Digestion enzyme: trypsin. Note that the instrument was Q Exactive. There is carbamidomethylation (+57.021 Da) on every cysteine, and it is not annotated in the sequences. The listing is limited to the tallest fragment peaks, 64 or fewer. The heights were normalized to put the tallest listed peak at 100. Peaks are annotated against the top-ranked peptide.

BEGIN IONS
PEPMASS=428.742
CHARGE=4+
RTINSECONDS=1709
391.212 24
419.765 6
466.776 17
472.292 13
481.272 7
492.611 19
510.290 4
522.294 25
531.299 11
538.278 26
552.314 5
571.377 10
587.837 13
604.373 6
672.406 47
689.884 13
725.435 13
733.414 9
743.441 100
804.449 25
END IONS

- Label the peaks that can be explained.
  604.373 [y5] | 733.414 [y6] | 804.449 [y7] | 466.776 [y8^2] | 531.299 [y9^2] | 587.837 [y10^2] | 689.884 [y12^2] | 492.611 [y13^3] | 391.212 [b4] | 538.278 [b5] | 522.294 [y9-H2O^2] | 481.272 [b9-H2O^2]

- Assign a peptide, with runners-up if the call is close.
  HVPGFIEKAEELKSK, very high

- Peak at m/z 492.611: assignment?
  The signal at m/z 492.611 corresponds to y13^3, namely the last 13 residues (PGFIEKAEELKSK), charge 3+.

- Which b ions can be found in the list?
  b4 and b5.